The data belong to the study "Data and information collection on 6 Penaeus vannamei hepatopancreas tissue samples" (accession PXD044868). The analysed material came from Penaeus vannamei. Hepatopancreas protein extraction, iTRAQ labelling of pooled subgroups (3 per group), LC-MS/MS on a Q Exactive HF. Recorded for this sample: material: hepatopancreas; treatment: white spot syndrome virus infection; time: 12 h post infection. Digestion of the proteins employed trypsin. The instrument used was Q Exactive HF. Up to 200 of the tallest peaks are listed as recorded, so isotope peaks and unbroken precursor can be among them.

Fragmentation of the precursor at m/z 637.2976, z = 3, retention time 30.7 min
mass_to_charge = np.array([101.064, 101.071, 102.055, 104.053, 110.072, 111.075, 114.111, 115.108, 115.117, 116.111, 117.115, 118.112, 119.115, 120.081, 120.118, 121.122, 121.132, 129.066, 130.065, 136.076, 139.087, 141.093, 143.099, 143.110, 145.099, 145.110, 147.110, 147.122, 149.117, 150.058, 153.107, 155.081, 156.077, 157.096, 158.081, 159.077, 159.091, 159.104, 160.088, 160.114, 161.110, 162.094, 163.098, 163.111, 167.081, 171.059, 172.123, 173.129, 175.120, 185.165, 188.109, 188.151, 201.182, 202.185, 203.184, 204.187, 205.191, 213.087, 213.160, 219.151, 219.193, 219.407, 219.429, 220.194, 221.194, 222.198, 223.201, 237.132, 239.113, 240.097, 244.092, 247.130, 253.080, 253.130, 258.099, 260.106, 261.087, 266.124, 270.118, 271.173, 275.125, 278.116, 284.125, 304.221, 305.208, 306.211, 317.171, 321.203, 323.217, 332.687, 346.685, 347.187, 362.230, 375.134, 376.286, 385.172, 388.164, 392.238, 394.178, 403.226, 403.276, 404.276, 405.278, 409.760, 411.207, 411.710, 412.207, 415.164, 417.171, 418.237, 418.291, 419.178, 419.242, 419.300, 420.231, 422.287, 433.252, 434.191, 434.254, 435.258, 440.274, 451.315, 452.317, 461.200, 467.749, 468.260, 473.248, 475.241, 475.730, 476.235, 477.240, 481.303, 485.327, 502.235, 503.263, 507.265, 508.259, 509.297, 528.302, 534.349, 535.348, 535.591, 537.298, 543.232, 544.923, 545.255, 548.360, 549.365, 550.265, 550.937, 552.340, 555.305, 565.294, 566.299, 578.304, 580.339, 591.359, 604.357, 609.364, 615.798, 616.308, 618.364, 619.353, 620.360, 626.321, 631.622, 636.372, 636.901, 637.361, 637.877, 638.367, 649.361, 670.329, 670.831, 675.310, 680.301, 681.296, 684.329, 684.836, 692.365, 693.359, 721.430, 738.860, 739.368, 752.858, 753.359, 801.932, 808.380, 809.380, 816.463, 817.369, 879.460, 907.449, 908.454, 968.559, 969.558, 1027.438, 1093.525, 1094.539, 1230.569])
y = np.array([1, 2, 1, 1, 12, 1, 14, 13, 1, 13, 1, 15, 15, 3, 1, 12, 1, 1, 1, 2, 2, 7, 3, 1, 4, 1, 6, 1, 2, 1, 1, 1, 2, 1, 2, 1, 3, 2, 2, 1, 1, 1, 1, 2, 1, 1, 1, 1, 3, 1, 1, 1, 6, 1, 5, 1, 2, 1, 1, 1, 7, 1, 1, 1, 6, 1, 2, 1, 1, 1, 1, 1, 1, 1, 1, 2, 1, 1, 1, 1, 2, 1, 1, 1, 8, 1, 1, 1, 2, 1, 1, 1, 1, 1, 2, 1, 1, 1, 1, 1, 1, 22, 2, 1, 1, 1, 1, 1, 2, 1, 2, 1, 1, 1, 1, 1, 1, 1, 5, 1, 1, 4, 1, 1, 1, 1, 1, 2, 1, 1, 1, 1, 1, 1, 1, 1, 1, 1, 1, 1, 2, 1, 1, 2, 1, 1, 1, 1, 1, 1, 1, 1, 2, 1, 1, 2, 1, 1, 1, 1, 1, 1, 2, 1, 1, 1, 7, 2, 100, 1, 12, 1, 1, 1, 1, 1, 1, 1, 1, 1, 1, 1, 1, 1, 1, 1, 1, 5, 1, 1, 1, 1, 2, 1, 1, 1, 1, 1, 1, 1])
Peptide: [iTRAQ8plex]-EMQDVWHHHQQM
Match confidence: good
PTMs: an iTRAQ 8-plex tag on the N-terminus
Bonds covered: 11 of 11
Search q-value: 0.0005
Taxon: Penaeus vannamei
Peptide ends: one end was not made by the enzyme
Order not shown by the fragments: none
Assignments:
m/z 101.071: Imm-Q
m/z 102.055: Imm-E
m/z 104.053: Imm-M
m/z 110.072: Imm-H
m/z 111.075: Imm-H isotope
m/z 114.111: reporter
m/z 115.108: reporter
m/z 115.117: reporter
m/z 116.111: reporter
m/z 117.115: reporter
m/z 118.112: reporter
m/z 119.115: reporter
m/z 120.118: reporter
m/z 121.122: reporter
m/z 150.058: y1
m/z 159.091: Imm-W
m/z 260.106: y2-18
m/z 261.087: y2-17
m/z 278.116: y2
m/z 375.134: int MQD
m/z 388.164: y3-18
m/z 434.254: b1
m/z 435.258: b1 isotope
m/z 461.200: int WHH
m/z 537.298: a2
m/z 543.232: y4
m/z 565.294: b2
m/z 566.299: b2 isotope
m/z 615.798: b7(2+)
m/z 631.622: p-17(3+)
m/z 684.329: b8(2+)
m/z 684.836: b8(2+) isotope
m/z 693.359: b3
m/z 752.858: b9(2+)
m/z 753.359: b9(2+) isotope
m/z 808.380: b4
m/z 809.380: b4 isotope
m/z 907.449: b5
m/z 908.454: b5 isotope
m/z 1093.525: b6